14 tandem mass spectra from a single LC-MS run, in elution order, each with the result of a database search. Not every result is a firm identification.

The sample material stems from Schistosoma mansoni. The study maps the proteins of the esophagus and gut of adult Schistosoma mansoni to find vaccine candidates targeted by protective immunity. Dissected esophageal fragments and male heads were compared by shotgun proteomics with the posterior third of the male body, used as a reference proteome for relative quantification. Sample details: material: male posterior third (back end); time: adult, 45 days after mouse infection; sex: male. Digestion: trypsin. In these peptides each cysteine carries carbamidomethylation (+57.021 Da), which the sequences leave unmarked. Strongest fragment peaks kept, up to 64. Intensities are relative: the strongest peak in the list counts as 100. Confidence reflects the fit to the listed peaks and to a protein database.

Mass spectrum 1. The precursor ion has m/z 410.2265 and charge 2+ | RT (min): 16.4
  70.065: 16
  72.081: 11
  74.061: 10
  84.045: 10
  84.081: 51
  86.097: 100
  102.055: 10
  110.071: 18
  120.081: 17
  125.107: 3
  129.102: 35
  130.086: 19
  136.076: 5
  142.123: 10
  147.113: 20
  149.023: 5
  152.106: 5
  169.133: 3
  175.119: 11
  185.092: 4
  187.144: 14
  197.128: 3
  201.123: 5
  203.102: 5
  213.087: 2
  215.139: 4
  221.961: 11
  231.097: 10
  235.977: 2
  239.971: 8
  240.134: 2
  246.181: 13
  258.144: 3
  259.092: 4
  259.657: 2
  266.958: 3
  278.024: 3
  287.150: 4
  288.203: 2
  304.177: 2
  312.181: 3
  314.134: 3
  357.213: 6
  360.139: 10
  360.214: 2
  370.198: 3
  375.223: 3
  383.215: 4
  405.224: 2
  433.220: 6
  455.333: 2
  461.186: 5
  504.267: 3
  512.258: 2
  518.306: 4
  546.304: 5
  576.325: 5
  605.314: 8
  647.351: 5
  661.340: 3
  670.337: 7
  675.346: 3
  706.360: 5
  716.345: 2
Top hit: LTTEEVK (99%)
Modifications: none
Protein's organism: Schistosoma mansoni
Peak assignments: 147.113 (y1+), 246.181 (y2+), 375.223 (y3+), 504.267 (y4+), 605.314 (y5+), 706.360 (y6+), 215.139 (b2+), 129.102 (y1-H2O+), 130.086 (y1-NH3+), 357.213 (y3-H2O+), 197.128 (b2-H2O+), 187.144 (a2+), 360.139 (internal TEE), 461.186 (internal TTEE), 72.081 (imm. V), 74.061 (imm. T), 84.045 (imm. E-H2O), 84.081 (imm. K-NH3), 86.097 (imm. L/I), 102.055 (imm. E)

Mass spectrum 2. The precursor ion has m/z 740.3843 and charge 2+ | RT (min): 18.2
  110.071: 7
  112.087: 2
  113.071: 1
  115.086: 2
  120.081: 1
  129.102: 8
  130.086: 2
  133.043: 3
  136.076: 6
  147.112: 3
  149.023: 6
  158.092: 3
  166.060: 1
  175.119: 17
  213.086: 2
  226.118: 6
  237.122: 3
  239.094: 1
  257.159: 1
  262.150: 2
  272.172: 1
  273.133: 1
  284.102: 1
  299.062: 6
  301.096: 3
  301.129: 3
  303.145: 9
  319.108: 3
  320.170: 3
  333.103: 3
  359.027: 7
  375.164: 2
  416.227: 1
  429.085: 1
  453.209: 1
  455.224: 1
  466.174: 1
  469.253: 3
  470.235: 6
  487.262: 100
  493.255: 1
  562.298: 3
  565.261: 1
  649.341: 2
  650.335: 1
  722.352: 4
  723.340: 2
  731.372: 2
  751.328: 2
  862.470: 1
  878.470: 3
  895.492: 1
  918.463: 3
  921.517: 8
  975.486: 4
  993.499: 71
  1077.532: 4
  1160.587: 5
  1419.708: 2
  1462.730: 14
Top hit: YRLESTKDPQSR (99%)
Modifications: none
Protein's organism: Schistosoma mansoni
Peak assignments: 175.119 (y1+), 262.150 (y2+), 487.262 (y4+), 918.463 (y8+), 1160.587 (y10+), 320.170 (b2+), 562.298 (b4+), 878.470 (b7+), 993.499 (b8+), 158.092 (y1-NH3+), 469.253 (y4-H2O+), 470.235 (y4-NH3+), 650.335 (y11-NH3++), 303.145 (b2-NH3+), 975.486 (b8-H2O+), 731.372 (precursor-H2O++), 213.086 (internal DP), 226.118 (internal PQ), 112.087 (imm. R-NH3), 136.076 (imm. Y)

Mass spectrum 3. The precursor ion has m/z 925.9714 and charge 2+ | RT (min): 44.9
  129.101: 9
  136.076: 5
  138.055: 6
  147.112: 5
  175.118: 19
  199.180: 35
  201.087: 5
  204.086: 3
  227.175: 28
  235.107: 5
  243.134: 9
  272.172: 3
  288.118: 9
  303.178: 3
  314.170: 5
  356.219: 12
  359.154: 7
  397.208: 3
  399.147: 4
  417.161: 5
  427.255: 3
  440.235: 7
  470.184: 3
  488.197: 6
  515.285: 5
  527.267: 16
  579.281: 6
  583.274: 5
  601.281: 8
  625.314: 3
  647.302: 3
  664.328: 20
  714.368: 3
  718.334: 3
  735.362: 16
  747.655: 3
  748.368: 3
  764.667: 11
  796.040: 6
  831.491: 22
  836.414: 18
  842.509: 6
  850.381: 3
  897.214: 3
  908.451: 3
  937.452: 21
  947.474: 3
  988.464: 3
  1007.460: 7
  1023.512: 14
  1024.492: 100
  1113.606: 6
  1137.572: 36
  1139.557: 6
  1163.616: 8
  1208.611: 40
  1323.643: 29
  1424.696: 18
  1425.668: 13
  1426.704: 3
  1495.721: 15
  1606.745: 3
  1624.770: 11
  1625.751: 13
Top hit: IIEATDAISTTAHSHQR (99%)
Modifications: none
Peak assignments: 175.118 (y1+), 303.178 (y2+), 440.235 (y3+), 527.267 (y4+), 664.328 (y5+), 735.362 (y6+), 836.414 (y7+), 937.452 (y8+), 1024.492 (y9+), 1137.572 (y10+), 1208.611 (y11+), 1323.643 (y12+), 1424.696 (y13+), 1495.721 (y14+), 748.368 (y14++), 1624.770 (y15+), 227.175 (b2+), 356.219 (b3+), 427.255 (b4+), 714.368 (b7+), 647.302 (y5-NH3+), 718.334 (y6-NH3+), 1007.460 (y9-NH3+), 1606.745 (y15-H2O+), 625.314 (b6-H2O+), 199.180 (a2+), 201.087 (internal EA), 243.134 (internal IE), 288.118 (internal ATD), 314.170 (internal IEA), 359.154 (internal ATDA), 417.161 (internal EATD)

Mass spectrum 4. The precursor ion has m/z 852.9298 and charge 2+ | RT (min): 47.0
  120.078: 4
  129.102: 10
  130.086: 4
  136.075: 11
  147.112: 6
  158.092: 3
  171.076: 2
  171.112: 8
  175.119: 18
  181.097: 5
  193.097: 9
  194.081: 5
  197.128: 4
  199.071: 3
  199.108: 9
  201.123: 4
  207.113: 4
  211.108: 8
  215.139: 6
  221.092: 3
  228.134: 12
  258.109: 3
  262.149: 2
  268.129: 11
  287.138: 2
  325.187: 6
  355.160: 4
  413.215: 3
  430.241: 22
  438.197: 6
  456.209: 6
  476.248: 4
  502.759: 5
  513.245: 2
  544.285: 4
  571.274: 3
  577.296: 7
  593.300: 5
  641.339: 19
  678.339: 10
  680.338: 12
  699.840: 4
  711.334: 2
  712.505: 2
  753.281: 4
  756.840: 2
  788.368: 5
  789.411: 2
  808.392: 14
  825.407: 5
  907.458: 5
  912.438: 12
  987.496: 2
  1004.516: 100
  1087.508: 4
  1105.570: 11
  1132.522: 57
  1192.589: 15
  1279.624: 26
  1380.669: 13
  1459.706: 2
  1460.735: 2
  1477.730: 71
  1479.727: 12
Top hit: VQPTSSTPVQSYPASR (99%)
Modifications: none
Peak assignments: 175.119 (y1+), 262.149 (y2+), 430.241 (y4+), 593.300 (y5+), 680.338 (y6+), 808.392 (y7+), 907.458 (y8+), 1004.516 (y9+), 502.759 (y9++), 1105.570 (y10+), 1192.589 (y11+), 1279.624 (y12+), 1380.669 (y13+), 1477.730 (y14+), 228.134 (b2+), 325.187 (b3+), 158.092 (y1-NH3+), 413.215 (y4-NH3+), 987.496 (y9-NH3+), 544.285 (y10-H2O++), 1459.706 (y14-H2O+), 211.108 (b2-NH3+), 171.112 (internal PT-CO), 181.097 (internal PT-H2O), 197.128 (internal PV), 199.108 (internal PT), 571.274 (internal PTSSTP), 136.075 (imm. Y)

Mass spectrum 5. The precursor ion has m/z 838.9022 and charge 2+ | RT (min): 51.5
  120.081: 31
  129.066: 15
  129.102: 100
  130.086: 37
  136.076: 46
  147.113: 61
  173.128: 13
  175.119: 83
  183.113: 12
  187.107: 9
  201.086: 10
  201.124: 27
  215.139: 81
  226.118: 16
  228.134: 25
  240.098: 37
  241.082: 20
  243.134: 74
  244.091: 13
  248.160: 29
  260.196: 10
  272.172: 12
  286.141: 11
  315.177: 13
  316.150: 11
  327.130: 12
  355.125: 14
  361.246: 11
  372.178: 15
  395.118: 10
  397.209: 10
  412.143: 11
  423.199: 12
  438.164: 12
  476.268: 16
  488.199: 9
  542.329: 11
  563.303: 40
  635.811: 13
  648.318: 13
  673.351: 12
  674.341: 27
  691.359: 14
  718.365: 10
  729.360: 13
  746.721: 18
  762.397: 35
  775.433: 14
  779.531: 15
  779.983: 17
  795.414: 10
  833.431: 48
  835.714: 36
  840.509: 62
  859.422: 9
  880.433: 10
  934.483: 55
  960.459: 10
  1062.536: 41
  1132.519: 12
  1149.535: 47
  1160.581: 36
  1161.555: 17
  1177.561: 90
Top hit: LEEQDGATAAQSDLTK (99%)
Modifications: none
Peak assignments: 147.113 (y1+), 248.160 (y2+), 361.246 (y3+), 476.268 (y4+), 563.303 (y5+), 691.359 (y6+), 762.397 (y7+), 833.431 (y8+), 934.483 (y9+), 1062.536 (y11+), 1177.561 (y12+), 243.134 (b2+), 372.178 (b3+), 129.102 (y1-H2O+), 130.086 (y1-NH3+), 673.351 (y6-H2O+), 674.341 (y6-NH3+), 215.139 (a2+), 129.066 (internal GA), 244.091 (internal QD), 316.150 (internal SDL)

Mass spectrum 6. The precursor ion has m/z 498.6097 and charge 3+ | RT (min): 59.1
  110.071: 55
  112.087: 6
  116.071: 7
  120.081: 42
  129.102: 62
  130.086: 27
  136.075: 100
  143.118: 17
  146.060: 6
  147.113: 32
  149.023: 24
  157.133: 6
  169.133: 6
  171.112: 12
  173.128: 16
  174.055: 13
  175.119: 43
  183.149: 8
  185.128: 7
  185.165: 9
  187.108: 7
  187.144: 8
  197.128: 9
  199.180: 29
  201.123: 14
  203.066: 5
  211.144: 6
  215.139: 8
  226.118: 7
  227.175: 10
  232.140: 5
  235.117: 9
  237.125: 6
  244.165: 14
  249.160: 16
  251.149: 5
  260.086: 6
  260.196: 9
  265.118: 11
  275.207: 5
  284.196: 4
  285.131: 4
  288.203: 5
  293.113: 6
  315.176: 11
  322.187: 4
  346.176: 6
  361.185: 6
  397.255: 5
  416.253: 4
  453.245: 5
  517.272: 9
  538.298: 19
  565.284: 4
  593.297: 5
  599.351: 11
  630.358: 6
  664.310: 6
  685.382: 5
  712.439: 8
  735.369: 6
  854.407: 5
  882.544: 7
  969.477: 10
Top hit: LLLANPHTMSPATK (90%)
Modifications: none
Protein's organism: Schistosoma mansoni
Peak assignments: 147.113 (y1+), 416.253 (y4+), 735.369 (y7+), 969.477 (y9+), 227.175 (b2+), 129.102 (y1-H2O+), 130.086 (y1-NH3+), 116.071 (y2-NH3++), 854.407 (y8-H2O+), 199.180 (a2+), 110.071 (imm. H)
Probably mixed in: LGLLTTHLK (2+, m/z 498.32): 171.112 (b2+), 260.196 (y2+), 284.196 (b3+), 397.255 (y3+), 599.351 (y5+), 712.439 (y6+), 882.544 (y8+)

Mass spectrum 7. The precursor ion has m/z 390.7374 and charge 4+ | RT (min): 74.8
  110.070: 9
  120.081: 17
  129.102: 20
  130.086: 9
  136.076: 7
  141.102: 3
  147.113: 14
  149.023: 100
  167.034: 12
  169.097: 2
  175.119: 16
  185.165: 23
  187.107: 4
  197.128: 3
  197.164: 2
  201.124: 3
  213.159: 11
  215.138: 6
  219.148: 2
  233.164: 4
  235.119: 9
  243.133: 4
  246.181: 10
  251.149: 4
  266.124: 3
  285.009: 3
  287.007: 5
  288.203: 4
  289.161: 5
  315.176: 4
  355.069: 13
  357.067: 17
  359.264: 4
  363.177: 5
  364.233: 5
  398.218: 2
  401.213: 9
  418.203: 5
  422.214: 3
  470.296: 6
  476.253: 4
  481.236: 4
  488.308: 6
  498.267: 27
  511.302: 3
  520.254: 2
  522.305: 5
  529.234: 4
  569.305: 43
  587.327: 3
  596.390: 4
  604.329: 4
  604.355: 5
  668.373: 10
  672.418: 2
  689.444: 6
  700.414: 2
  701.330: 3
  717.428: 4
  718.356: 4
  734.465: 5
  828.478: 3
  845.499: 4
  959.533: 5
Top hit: KLPHQLQNLEIVK (99%)
Modifications: none
Protein's organism: Schistosoma mansoni
Peak assignments: 147.113 (y1+), 246.181 (y2+), 359.264 (y3+), 488.308 (y4+), 604.355 (b5+), 845.499 (b7+), 959.533 (b8+), 129.102 (y1-H2O+), 130.086 (y1-NH3+), 470.296 (y4-H2O+), 587.327 (b5-NH3+), 700.414 (b6-NH3+), 828.478 (b7-NH3+), 110.070 (imm. H)

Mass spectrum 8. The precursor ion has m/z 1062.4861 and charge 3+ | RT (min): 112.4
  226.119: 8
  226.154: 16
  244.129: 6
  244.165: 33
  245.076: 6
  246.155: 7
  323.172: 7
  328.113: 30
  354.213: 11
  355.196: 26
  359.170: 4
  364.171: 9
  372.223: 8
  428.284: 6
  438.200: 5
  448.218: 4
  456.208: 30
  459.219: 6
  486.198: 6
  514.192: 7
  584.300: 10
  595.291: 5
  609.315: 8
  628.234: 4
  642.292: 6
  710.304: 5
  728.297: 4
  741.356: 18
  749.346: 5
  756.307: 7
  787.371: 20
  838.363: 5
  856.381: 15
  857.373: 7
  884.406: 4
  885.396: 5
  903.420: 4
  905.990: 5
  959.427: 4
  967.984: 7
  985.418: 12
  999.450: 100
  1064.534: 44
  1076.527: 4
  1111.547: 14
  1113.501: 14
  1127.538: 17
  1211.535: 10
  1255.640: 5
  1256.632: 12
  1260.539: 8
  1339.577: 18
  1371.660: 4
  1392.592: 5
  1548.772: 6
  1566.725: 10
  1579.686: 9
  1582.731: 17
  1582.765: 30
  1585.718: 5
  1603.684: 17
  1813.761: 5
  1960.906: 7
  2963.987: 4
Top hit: KPDDWVDEQFIDDPDDKKPDNWDQPK (99%)
Modifications: none
Peak assignments: 244.165 (y2+), 372.223 (y3+), 244.129 (y4++), 787.371 (y6+), 999.450 (y8+), 1127.538 (y9+), 1255.640 (y10+), 1582.765 (y13+), 226.154 (b2+), 456.208 (b4+), 642.292 (b5+), 741.356 (b6+), 856.381 (b7+), 985.418 (b8+), 1260.539 (b10+), 1603.684 (b13+), 354.213 (y3-H2O+), 355.196 (y3-NH3+), 323.172 (b3-H2O+), 438.200 (b4-H2O+), 838.363 (b7-H2O+), 226.119 (internal QP), 245.076 (internal DE), 328.113 (internal PDD), 514.192 (internal PDDW), 584.300 (internal PDDKK), 628.234 (internal PDNWD)

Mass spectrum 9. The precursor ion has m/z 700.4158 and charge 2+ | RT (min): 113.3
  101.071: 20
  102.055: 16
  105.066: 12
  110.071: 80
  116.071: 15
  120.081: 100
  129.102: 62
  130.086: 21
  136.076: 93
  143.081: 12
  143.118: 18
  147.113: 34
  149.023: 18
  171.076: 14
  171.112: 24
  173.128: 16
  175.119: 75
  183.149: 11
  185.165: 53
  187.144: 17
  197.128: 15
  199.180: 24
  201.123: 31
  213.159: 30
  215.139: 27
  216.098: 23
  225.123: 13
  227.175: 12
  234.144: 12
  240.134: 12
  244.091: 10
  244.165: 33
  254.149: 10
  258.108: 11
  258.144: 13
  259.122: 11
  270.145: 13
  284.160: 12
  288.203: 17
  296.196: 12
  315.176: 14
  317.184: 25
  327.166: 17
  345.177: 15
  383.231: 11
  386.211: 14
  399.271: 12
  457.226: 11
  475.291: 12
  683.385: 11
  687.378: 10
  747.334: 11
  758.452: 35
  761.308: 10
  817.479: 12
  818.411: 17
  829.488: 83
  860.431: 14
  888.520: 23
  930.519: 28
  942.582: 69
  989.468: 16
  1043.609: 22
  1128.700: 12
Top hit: LGSSLLATQQLIR (99%)
Modifications: none
Protein's organism: Schistosoma mansoni
Peak assignments: 175.119 (y1+), 288.203 (y2+), 758.452 (y6+), 829.488 (y7+), 171.112 (b2+), 258.144 (b3+), 345.177 (b4+), 240.134 (b3-H2O+), 327.166 (b4-H2O+), 143.118 (a2+), 317.184 (a4+), 101.071 (imm. Q)

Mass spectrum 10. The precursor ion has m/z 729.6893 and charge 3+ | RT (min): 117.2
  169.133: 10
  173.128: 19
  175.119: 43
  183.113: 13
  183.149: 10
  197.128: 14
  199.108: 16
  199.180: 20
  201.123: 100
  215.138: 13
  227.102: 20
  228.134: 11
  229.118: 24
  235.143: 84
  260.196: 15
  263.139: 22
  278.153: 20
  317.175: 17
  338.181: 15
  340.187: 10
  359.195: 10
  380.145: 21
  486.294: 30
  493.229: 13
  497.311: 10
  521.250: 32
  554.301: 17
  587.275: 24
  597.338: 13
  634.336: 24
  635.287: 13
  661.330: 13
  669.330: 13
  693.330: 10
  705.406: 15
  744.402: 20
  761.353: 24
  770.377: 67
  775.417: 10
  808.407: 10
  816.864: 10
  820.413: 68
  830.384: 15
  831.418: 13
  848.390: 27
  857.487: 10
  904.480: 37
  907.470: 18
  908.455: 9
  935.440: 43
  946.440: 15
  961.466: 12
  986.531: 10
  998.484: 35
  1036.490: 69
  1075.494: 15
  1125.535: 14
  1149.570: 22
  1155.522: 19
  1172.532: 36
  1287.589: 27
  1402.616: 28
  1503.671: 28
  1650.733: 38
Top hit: ERVNFDSITSMSDAFRPSK (90%)
Modifications: none
Protein's organism: Schistosoma mansoni
Peak assignments: 705.406 (y6+), 907.470 (y8+), 1125.535 (y10+), 761.353 (b6+), 848.390 (b7+), 961.466 (b8+), 1149.570 (b10+), 235.143 (y4-H2O++), 661.330 (y12-H2O++), 830.384 (b7-H2O+)
Probably mixed in: KYGVVLDEIPEDTDEPELK (3+, m/z 730.37): 260.196 (y2+), 486.294 (y4+), 904.480 (b8+), 946.440 (y8+), 1172.532 (y10+)

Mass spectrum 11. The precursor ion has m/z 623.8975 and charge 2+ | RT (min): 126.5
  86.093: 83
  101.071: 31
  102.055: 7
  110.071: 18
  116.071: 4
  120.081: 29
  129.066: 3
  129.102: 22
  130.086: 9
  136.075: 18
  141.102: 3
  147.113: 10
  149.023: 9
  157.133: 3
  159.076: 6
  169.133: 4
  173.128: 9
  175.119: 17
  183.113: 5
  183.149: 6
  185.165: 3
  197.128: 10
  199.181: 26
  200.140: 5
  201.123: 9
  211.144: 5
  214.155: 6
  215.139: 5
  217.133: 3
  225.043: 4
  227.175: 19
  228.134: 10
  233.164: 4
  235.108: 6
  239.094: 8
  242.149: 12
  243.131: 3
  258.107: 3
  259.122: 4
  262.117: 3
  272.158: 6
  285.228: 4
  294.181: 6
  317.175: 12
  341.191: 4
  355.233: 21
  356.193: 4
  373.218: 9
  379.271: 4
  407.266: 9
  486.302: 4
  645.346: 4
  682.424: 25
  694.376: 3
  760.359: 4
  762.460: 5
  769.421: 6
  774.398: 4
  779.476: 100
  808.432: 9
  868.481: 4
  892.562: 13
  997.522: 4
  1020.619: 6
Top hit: ILQLPPVIPTR (99%)
Modifications: none
Peak assignments: 175.119 (y1+), 373.218 (y3+), 486.302 (y4+), 682.424 (y6+), 779.476 (y7+), 892.562 (y8+), 1020.619 (y9+), 227.175 (b2+), 355.233 (b3+), 356.193 (y3-NH3+), 199.181 (a2+), 294.181 (internal PPV), 407.266 (internal LPPV), 101.071 (imm. Q)

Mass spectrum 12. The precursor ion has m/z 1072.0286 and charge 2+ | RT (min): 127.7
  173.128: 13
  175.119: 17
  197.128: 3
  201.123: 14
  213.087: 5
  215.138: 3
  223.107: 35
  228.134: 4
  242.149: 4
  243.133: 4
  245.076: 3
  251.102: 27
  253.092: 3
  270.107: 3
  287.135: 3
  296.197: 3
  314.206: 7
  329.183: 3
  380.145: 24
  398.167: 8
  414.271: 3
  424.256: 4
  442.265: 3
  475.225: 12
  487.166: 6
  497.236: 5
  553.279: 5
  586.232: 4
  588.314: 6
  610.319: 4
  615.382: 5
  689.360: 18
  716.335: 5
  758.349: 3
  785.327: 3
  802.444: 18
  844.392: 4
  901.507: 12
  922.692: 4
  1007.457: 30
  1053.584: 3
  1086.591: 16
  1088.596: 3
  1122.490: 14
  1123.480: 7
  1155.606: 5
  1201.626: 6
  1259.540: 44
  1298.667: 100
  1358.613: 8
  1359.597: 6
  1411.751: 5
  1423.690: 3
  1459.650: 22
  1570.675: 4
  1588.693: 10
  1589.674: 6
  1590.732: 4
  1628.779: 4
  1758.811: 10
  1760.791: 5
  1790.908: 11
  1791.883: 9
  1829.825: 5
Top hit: SLLAGLETVHDYQYSYQR (99%)
Modifications: none
Protein's organism: Schistosoma mansoni
Peak assignments: 175.119 (y1+), 553.279 (y4+), 716.335 (y5+), 844.392 (y6+), 1007.457 (y7+), 1122.490 (y8+), 1259.540 (y9+), 1358.613 (y10+), 1459.650 (y11+), 1588.693 (y12+), 1758.811 (y14+), 1829.825 (y15+), 201.123 (b2+), 314.206 (b3+), 442.265 (b5+), 1570.675 (y12-H2O+), 296.197 (b3-H2O+), 424.256 (b5-H2O+), 173.128 (a2+), 414.271 (a5+), 242.149 (internal LAG)

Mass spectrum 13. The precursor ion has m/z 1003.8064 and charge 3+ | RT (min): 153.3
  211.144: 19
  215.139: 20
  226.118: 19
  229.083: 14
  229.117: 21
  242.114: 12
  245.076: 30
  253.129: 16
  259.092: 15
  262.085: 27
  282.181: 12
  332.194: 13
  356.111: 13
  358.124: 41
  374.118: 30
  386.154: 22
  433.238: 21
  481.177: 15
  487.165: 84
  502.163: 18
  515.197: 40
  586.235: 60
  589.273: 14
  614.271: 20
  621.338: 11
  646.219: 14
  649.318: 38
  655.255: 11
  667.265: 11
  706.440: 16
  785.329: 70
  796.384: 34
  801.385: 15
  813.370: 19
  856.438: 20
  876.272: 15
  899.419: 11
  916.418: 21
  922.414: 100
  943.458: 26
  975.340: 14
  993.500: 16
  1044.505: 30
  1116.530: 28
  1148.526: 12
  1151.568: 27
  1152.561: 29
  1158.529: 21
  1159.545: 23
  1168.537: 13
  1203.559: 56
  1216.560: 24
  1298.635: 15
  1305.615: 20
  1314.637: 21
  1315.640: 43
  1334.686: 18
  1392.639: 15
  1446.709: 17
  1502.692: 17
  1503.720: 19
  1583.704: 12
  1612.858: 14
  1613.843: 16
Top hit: AALWGHDGNPQSYANLYGTHNFFMGLK (60%)
Peak assignments: 856.438 (y7+), 993.500 (y8+), 1151.568 (y10+), 1314.637 (y11+), 1044.505 (y18++), 922.414 (b9+), 1216.560 (b12-H2O+)

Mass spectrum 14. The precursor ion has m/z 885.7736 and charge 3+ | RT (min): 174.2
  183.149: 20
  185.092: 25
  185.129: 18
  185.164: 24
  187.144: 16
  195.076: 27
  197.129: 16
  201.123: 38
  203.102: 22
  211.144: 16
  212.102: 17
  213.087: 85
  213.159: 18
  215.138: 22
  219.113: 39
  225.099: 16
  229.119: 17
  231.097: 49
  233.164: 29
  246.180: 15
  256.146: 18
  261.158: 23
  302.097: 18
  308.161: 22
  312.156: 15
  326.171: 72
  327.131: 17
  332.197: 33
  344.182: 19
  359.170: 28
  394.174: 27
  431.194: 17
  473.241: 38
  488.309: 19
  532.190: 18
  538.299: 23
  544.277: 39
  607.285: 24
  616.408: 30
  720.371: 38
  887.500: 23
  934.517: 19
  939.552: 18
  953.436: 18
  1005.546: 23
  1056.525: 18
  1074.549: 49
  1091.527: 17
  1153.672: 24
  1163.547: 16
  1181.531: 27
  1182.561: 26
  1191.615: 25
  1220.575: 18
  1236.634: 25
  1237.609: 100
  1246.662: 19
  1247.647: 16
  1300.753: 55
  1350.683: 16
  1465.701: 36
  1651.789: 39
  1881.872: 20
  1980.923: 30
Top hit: HSVITPDESTNPWWATLINVCSK (90%)
Modifications: only the fixed ones
Peak assignments: 394.174 (y3+), 607.285 (y5+), 720.371 (y6+), 934.517 (y8+), 1005.546 (y9+), 1191.615 (y10+), 225.099 (b2+), 538.299 (b5+), 1181.531 (b11+), 1163.547 (b11-H2O+)